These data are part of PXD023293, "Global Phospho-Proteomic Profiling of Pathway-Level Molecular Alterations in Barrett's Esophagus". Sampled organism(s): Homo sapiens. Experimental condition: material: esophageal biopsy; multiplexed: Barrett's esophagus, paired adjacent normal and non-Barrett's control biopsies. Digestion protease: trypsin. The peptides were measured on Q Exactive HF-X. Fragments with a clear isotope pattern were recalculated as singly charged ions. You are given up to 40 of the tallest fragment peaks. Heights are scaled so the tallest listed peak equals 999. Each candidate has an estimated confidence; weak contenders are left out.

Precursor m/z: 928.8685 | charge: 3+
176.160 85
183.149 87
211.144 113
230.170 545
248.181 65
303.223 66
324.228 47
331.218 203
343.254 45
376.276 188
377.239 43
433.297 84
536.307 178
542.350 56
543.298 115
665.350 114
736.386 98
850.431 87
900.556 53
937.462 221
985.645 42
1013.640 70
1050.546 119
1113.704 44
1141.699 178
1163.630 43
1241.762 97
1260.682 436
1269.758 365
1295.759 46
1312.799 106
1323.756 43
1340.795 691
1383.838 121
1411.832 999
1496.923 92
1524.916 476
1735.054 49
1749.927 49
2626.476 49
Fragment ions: {"376.28": "y1 +K[TMT6plex]", "536.31": "y2 +C[Carbamidomethyl]", "665.35": "y3 +E", "736.39": "y4 +A", "850.43": "y5 +N", "937.46": "y6 +S", "1050.55": "y7 +L", "1163.63": "y8 +L", "1260.68": "y9 +P", "331.22": "b1 +[TMT6plex]-T", "543.30": "b3 +PD", "900.56": "b4 +K[TMT6plex]", "1013.64": "b5 +L", "1141.70": "b6 +Q", "1269.76": "b7 +Q", "1340.80": "b8 +A", "1411.83": "b9 +A", "1524.92": "b10 +L", "1735.05": "b12 +PL", "303.22": "a1", "985.65": "a5", "1113.70": "a6", "1241.76": "a7", "1312.80": "a8", "1383.84": "a9", "1496.92": "a10", "183.15": "internal-LP-CO", "211.14": "internal-LP", "324.23": "internal-LPL", "230.17": "cleaved tag"}
Assignment: [TMT6plex]-TPDK[TMT6plex]LQQAALPLLSNAEC[Carbamidomethyl]K[TMT6plex] [0.99]
Mods: a TMT 6/10/11-plex tag on the N-terminus, a TMT 6/10/11-plex tag on K4, carbamidomethylation on C18 and a TMT 6/10/11-plex tag on K19
Share of listed intensity explained: 91%
Cleavages seen: 17 of 18
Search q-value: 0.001
Residues the ladder does not order: P2-D3